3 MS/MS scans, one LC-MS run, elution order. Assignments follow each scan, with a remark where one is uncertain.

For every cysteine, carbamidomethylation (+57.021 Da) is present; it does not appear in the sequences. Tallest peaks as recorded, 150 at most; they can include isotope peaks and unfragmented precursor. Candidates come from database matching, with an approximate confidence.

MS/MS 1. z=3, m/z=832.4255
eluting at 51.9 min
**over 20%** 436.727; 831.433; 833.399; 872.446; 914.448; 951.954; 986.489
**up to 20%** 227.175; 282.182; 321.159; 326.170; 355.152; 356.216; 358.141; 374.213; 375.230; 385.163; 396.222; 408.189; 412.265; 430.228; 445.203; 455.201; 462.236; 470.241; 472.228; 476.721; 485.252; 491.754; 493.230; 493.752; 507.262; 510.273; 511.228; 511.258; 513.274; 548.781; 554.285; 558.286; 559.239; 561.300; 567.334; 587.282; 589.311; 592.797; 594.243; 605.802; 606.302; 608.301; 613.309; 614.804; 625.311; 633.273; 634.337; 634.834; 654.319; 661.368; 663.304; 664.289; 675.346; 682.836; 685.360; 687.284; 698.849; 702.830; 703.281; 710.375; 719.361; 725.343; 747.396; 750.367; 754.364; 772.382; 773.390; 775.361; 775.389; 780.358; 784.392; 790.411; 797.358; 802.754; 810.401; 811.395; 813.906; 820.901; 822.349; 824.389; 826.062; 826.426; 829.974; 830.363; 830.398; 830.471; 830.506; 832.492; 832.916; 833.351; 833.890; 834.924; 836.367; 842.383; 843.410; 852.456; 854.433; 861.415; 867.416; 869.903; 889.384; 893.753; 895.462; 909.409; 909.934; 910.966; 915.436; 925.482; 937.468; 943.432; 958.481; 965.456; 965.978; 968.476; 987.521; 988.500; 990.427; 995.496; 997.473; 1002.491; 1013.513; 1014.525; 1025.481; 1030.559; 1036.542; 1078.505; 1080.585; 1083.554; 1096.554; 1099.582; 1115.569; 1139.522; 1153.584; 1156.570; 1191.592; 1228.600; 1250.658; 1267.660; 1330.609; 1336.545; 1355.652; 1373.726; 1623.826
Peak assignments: 375.230 (y_3); 775.389 (y_7); 872.446 (y_8); 436.727 (y_8^2); 986.489 (y_9); 493.752 (y_9^2); 1099.582 (y_10); 1267.660 (y_12); 634.337 (y_12^2); 1191.592 (y_23^2); 227.175 (b_2); 356.216 (b_3); 485.252 (b_4); 772.382 (b_7); 843.410 (b_8); 914.448 (b_9); 1013.513 (b_10); 1228.600 (b_12); 1623.826 (b_16); 854.433 (y_8-H2O); 968.476 (y_9-H2O); 1153.584 (y_11-NH3); 1250.658 (y_12-NH3); 682.836 (y_13-NH3^2); 625.311 (b_6-H2O); 754.364 (b_7-H2O); 995.496 (b_10-H2O); 1096.554 (b_11-H2O); 826.426 (parent-H2O^3); 282.182 (internal-PAL); 396.222 (internal-NPAL); 608.301 (internal-PALNPN[+0.9840]); 634.834 (y_12^2 iso1); 773.390 (b_7 iso1); 1014.525 (b_10 iso1)
ID: LLEEASEAAVTNPALNPN[+0.9840]GEVVTR (0.90)
Elemental formula: C106H175N29O40
Theoretical neutral mass: 2494.2551 Da
Order taken from the database: A5-E7, T11-N12, P13-A14, N18-V21, V22-R24

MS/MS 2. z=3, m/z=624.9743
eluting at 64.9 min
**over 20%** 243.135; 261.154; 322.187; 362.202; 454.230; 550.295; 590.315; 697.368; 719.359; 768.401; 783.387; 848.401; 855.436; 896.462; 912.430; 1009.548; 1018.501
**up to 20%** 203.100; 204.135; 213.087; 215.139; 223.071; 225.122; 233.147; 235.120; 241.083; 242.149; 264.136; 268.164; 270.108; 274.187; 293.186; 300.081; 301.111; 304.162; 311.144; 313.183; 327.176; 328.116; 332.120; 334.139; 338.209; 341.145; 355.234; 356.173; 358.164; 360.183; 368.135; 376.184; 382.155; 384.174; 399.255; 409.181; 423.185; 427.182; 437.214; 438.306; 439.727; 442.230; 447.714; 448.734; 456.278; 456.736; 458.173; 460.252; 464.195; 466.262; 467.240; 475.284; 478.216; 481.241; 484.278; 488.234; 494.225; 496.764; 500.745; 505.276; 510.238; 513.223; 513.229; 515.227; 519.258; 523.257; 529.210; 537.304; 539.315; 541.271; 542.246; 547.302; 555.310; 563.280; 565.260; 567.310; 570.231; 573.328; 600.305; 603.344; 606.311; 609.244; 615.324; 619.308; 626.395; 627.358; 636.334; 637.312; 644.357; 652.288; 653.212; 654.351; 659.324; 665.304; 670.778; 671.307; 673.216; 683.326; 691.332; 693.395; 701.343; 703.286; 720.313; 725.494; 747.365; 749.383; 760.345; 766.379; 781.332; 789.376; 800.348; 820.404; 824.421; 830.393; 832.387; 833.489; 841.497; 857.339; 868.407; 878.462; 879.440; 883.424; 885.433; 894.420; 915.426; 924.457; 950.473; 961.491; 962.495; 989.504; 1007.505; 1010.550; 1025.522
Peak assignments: 204.135 (y_2); 261.154 (y_3); 362.202 (y_4); 475.284 (y_5); 590.315 (y_6); 719.359 (y_7); 360.183 (y_7^2); 848.401 (y_8); 961.491 (y_9); 481.241 (y_9^2); 454.230 (b_4); 567.310 (b_5); 654.351 (b_6); 783.387 (b_7); 912.430 (b_8); 1025.522 (b_9); 701.343 (y_7-H2O); 830.393 (y_8-H2O); 550.295 (b_5-NH3); 636.334 (b_6-H2O); 637.312 (b_6-NH3); 894.420 (b_8-H2O); 1007.505 (b_9-H2O); 539.315 (a_5); 619.308 (parent-NH3^3); 341.145 (internal-PQD)
ID: LPQDLSEEIEEDLTGGK (0.75)

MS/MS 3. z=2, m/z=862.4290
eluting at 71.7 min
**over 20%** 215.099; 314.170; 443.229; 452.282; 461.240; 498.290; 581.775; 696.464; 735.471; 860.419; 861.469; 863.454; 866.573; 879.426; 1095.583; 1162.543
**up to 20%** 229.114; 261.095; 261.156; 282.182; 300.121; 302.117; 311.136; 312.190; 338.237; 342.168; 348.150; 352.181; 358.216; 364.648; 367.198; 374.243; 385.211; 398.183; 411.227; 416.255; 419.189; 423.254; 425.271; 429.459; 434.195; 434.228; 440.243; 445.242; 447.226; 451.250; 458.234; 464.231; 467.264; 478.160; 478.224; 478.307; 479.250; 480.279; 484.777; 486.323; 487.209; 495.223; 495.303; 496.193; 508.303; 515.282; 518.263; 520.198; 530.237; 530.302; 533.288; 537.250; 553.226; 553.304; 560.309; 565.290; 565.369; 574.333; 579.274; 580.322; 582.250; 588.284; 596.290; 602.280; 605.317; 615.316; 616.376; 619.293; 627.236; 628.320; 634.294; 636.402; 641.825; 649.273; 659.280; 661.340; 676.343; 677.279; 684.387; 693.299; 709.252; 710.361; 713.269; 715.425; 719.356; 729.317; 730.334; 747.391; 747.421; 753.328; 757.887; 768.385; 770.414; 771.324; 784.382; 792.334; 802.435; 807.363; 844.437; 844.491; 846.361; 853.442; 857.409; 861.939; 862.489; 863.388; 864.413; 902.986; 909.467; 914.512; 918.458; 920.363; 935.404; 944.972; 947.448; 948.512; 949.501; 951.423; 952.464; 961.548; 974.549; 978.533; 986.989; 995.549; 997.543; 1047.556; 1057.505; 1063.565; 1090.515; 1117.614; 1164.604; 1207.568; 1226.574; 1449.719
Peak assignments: 348.150 (y_4); 419.189 (y_5); 582.250 (y_6); 729.317 (y_7); 1226.574 (y_12); 385.211 (b_4); 498.290 (b_5); 367.198 (b_4-H2O); 480.279 (b_5-H2O)
ID: SSLPIPTDAIFYAGTGN (0.80)

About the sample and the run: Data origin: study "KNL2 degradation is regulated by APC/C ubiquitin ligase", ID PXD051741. Organism: Arabidopsis thaliana. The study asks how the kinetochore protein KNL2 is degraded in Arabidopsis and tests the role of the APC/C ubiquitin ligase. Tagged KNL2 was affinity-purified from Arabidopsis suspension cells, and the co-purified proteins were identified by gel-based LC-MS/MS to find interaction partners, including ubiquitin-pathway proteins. The protease used was trypsin. Note that the instrument was maXis.